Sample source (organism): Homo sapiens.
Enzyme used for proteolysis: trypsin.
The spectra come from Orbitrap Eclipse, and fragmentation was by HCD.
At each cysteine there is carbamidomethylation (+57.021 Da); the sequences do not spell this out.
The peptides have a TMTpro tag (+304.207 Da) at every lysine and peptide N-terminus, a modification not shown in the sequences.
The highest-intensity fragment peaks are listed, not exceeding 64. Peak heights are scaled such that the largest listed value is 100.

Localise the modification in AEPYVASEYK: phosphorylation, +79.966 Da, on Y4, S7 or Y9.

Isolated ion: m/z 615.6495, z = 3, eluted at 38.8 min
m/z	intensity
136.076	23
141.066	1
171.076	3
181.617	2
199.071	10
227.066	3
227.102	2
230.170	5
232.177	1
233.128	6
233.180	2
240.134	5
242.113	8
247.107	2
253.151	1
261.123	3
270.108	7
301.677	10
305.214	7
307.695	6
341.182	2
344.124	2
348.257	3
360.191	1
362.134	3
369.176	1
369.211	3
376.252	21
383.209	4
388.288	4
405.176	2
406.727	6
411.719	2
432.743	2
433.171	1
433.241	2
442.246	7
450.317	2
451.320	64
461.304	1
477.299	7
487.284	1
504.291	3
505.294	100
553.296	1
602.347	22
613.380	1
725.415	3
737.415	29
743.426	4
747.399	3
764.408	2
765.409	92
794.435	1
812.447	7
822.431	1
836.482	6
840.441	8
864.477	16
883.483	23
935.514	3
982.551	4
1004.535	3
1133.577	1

y2^2 at 307.695 and y3 at 743.426 can be explained by S7 but not by Y9. The ions b4 at 765.409, b5 at 864.477 and b6 at 935.514 fit S7 and not Y4. Result: site S7, AEPYVAS(+79.97)EYK.

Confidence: 0.99
Peaks accounted for: 505.294 b2; 765.409 b4; 451.320 y1; 737.415 a4; 136.076 imm Y; 883.483 y5-H3PO4; 602.347 b3; 376.252 b1; 864.477 b5; 812.447 y4-H3PO4; 305.214 intact tag; 442.246 y5-H3PO4^2; 477.299 a2; 406.727 y4-H3PO4^2; 836.482 a5; 307.695 y2^2; 233.128 int PY-CO; 982.551 y6-H3PO4; 743.426 y3; 348.257 a1; 725.415 y3-H2O; 261.123 int PY; 1004.535 b7-H3PO4; 935.514 b6; 747.399 b4-H2O; 227.102 int EP; 1133.577 b8-H3PO4; 360.191 int PYV; 487.284 b2-H2O